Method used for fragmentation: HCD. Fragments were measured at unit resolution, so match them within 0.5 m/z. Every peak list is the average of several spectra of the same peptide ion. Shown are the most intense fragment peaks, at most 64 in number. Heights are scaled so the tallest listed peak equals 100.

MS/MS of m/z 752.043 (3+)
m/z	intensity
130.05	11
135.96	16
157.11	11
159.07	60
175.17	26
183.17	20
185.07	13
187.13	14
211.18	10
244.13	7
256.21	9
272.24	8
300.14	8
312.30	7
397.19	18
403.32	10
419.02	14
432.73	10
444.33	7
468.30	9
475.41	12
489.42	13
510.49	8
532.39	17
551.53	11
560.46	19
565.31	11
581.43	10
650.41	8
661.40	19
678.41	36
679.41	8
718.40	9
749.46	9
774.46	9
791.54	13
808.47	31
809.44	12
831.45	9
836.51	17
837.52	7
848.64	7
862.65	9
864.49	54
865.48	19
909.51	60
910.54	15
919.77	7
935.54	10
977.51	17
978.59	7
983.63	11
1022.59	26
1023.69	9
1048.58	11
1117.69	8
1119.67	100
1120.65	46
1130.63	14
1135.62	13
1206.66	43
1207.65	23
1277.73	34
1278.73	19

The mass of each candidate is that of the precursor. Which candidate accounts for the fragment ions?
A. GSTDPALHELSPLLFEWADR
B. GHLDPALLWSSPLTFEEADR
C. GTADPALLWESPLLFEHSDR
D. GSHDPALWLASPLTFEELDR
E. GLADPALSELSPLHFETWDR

Answer D: GSHDPALWLASPLTFEELDR.

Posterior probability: 99%
Fragment matches: 157.11: y1-H2O | 159.07: immonium W | 175.17: y1 | 272.24: y2-H2O | 397.19: b4 | 403.32: y3 | 432.73: b8++ | 489.42: b9++ | 532.39: y4 | 560.46: y9++ | 565.31: b6 | 650.41: a7 | 661.40: y5 | 678.41: b7 | 679.41: b7 M+1 | 808.47: y6 | 809.44: y6 M+1 | 836.51: a8 or y14-H2O++ | 864.49: b8 | 865.48: b8 M+1 | 909.51: y7 | 910.54: y7 M+1 | 977.51: b9 | 978.59: b9 M+1 | 1022.59: y8 | 1023.69: y8 M+1 | 1048.58: b10 | 1117.69: b11-H2O | 1119.67: y9 | 1120.65: y9 M+1 | 1135.62: b11 | 1206.66: y10 | 1207.65: y10 M+1 | 1277.73: y11 | 1278.73: y11 M+1